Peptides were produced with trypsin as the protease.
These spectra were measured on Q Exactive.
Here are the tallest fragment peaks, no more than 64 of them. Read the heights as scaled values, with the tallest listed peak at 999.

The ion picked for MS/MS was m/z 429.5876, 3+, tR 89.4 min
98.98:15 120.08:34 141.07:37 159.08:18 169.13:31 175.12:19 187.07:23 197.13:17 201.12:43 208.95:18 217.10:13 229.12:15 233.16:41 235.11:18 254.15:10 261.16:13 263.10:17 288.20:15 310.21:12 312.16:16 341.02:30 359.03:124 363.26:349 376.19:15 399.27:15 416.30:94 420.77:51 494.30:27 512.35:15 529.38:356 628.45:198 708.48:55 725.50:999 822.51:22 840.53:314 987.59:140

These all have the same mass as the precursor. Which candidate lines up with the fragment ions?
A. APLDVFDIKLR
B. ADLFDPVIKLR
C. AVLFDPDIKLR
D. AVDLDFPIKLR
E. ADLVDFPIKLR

B = ADLFDPVIKLR.

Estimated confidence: 0.99
Annotated peaks:
120.08 → imm F
159.08 → a2+
169.13 → PV-CO internal
175.12 → y1+
187.07 → b2+
197.13 → PV internal
201.12 → DL-CO internal
229.12 → DL internal
233.16 → LF-CO internal
235.11 → FD-CO internal
261.16 → LF internal
263.10 → FD internal
288.20 → y2+
310.21 → PVI internal
312.16 → DPV internal
363.26 → y6++
376.19 → DLF internal
399.27 → y3-NH3+
416.30 → y3+
420.77 → y7++
494.30 → y8++
512.35 → y4-NH3+
529.38 → y4+
628.45 → y5+
708.48 → y6-NH3+
725.50 → y6+
840.53 → y7+
987.59 → y8+